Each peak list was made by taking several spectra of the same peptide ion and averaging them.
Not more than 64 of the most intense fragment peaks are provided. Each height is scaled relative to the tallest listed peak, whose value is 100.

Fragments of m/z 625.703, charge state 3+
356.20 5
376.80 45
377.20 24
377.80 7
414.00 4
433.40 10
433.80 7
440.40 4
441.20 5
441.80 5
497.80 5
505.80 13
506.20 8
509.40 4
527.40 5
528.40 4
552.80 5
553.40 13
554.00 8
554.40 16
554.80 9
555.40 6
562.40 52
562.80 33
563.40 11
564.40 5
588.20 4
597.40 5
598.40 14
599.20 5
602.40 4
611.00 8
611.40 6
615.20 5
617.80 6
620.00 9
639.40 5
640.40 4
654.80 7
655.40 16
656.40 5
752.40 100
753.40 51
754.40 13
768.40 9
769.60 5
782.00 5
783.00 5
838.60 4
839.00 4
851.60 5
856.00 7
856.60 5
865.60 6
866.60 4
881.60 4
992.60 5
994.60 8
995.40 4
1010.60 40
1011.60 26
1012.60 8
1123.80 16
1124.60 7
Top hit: AQLTLQIIELPGPPASVK (confident)
PTMs: none
Share of listed intensity explained: 66%
Bond coverage: 8 of 17
Marked peaks: {"752.40": "y8", "562.40": "b10²⁺", "753.40": "y8 M+1", "376.80": "y8²⁺", "1010.60": "b9", "1011.60": "b9 M+1", "655.40": "y7 or b6", "1123.80": "b10", "554.40": "y11²⁺", "598.40": "y6", "505.80": "b9²⁺", "553.40": "b10-H2O²⁺", "433.40": "y9²⁺", "768.40": "b7", "620.00": "precursor-H2O³⁺", "611.00": "y12²⁺ or b11²⁺", "994.60": "y10", "865.60": "y9", "639.40": "b12²⁺", "497.80": "y10²⁺", "769.60": "b7 M+1", "782.00": "y15²⁺", "527.40": "b5", "992.60": "b9-H2O", "838.60": "y16²⁺", "866.60": "y9 M+1", "509.40": "b5-H2O", "995.40": "y10 M+1", "881.60": "b8"}

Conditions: Derived from Danio rerio. Fragmentation mode: CID. Fragments were measured at unit resolution, so match them within 0.5 m/z.